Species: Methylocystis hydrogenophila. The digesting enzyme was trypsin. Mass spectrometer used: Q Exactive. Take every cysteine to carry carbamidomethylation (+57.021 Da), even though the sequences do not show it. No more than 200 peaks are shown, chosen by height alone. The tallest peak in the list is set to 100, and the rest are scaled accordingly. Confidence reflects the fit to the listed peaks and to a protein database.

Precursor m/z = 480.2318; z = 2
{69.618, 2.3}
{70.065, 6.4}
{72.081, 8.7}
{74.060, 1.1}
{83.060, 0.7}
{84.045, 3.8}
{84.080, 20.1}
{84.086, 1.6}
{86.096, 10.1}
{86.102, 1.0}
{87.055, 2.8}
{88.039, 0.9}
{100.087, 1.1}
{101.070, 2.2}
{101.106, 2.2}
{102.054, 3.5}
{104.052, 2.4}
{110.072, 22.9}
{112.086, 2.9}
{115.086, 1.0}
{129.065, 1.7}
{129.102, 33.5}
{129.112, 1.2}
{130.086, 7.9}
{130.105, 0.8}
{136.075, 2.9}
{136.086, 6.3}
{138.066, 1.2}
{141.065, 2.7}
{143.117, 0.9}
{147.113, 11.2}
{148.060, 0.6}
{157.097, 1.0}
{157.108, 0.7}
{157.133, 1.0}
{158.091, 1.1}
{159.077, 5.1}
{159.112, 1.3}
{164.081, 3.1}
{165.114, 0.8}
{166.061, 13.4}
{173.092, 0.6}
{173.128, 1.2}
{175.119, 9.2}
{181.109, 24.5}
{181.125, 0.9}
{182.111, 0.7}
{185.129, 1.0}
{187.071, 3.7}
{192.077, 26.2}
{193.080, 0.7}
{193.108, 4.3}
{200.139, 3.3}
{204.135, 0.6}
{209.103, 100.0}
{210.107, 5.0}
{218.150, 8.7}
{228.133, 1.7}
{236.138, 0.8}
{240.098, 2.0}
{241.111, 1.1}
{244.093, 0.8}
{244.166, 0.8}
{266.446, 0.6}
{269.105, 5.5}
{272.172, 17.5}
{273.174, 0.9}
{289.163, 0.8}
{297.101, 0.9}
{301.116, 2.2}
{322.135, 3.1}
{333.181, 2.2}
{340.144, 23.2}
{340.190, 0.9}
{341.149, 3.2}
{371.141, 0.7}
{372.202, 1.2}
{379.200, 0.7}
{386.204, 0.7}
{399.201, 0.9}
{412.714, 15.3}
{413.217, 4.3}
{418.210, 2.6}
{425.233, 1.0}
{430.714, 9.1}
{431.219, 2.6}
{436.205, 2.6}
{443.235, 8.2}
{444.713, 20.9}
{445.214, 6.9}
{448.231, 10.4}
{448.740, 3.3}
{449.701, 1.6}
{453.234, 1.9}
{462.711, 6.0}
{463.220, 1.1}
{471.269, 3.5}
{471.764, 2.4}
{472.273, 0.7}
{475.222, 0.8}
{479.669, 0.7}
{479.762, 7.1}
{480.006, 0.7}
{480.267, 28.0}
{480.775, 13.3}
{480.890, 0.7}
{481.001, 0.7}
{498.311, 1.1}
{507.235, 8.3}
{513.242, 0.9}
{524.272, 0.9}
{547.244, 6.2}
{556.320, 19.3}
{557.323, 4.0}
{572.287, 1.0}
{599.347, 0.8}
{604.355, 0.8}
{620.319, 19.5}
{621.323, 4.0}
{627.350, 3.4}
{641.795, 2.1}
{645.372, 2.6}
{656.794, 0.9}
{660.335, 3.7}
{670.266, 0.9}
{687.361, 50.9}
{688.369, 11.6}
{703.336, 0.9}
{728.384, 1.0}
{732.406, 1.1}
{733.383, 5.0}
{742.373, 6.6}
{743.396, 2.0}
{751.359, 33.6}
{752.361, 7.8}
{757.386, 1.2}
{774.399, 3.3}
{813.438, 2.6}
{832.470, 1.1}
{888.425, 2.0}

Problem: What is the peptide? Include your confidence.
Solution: AHMLANM[+15.9949]R (0.99)

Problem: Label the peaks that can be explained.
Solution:
mz,ion
86.096,imm L/I
87.055,imm N
104.052,imm M
110.072,imm H
112.086,imm R-NH3
129.112,imm R
157.108,y1-H2O
157.133,internal LA-CO
158.091,y1-NH3
175.119,y1
181.109,a2
182.111,a2 isotope
185.129,internal LA
209.103,b2
210.107,b2 isotope
241.111,internal HM-CO
269.105,internal HM
322.135,b3-H2O
340.144,b3
341.149,b3 isotope
372.202,y3-CH4SO
412.714,y7-CH4SO++
413.217,y7-CH4SO++ isotope
443.235,y4-CH4SO
444.713,y7++
445.214,y7++ isotope
448.231,p-CH4SO++
507.235,y4
556.320,y5-CH4SO
557.323,y5-CH4SO isotope
620.319,y5
621.323,y5 isotope
687.361,y6-CH4SO
688.369,y6-CH4SO isotope
751.359,y6
752.361,y6 isotope
888.425,y7

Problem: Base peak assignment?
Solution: m/z 209.103 is labelled b2, which refers to the first 2 residues (AH), charge 1+.